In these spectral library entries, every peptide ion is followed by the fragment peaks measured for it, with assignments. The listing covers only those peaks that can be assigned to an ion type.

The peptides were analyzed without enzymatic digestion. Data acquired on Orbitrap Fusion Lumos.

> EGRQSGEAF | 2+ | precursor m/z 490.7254
101.071	2	imm Q
102.055	6	a1
120.081	30	imm F
166.086	52	y1
187.071	4	b2
201.086	3	int. EA
237.123	20	y2
258.107	2	int. GEA
453.219	3	b4-H2O
471.229	2	b4
540.251	5	b5-H2O
558.261	4	b5
587.287	2	a6
597.273	11	b6-H2O
615.283	13	b6
716.330	22	a7
726.315	28	b7-H2O
744.326	100	b7
787.367	23	a8
797.351	15	b8-H2O
815.362	51	b8
851.398	2	y8
Reliability: 0.99

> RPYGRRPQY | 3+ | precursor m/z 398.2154
112.087	2	imm R-NH3
136.075	12	imm Y
182.081	3	y1
254.160	6	b2
293.112	1	y2-NH3
390.164	2	y3-NH3
407.191	2	y3
474.244	1	b4
563.291	2	y4
613.317	2	b5-NH3
630.346	3	b5
727.397	4	int. PYGRRP
759.388	5	y6-NH3
769.418	26	b6-NH3
866.470	5	b7-NH3
883.496	12	b7
922.450	5	y7-NH3
939.478	3	y7
1019.504	13	y8-NH3
1036.527	33	y8
1192.627	100	precursor
Reliability: 0.99

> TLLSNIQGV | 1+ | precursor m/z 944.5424
118.086	7	y1
187.144	60	a2
215.138	100	b2
285.155	39	y3-H2O
297.155	26	int. LSN-H2O
303.165	21	y3
315.165	82	int. LSN
328.222	49	b3
356.192	11	int. NIQ
397.243	26	b4-H2O
415.253	17	b4
428.249	33	int. LLSN
501.300	10	a5
511.285	67	b5-H2O
512.270	32	b5-NH3
529.296	29	b5
614.385	11	a6
624.370	18	b6-H2O
625.354	18	b6-NH3
642.381	47	b6
Reliability: 0.99

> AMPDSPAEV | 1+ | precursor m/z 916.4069
229.117	35	y2-H2O
247.128	13	y2
318.164	10	y3
397.206	13	y4-H2O
415.217	100	y4
484.238	7	y5-H2O
502.249	22	y5
696.318	11	y7-H2O
714.328	42	y7
Reliability: 0.99

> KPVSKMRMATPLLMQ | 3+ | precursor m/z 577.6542
104.053	4	imm M
130.050	13	y1-NH3
147.076	26	y1
183.149	1	int. PL-CO
211.144	1	int. PL
226.154	1	b2
261.090	2	y2-NH3
278.116	14	y2
307.212	2	b3-H2O
324.227	1	int. PLL
325.222	2	b3
1029.568	1	b9
1112.605	5	b10-H2O
1130.618	13	b10
1209.654	4	b11-H2O
1227.666	13	b11
1312.749	26	a12
1322.737	8	b12-H2O
1340.750	83	b12
1425.839	20	a13
1435.825	14	b13-H2O
1453.835	100	b13
1556.877	2	a14
1566.858	4	b14-H2O
1584.873	24	b14
Reliability: 0.99

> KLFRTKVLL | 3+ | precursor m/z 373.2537
120.081	13	imm F
132.102	47	y1
225.159	7	b2-NH3
245.185	18	y2
428.775	8	b7-NH3²⁺
533.318	32	int. FRTK
646.402	100	b5
757.470	72	b6-NH3
774.497	32	b6
845.574	46	a7
855.553	39	b7-H2O
856.542	9	b7-NH3
858.553	76	y7-H2O
873.566	25	b7
876.566	36	y7
958.652	24	a8
969.623	13	b8-NH3
986.649	6	b8
989.646	36	y8
Reliability: 0.99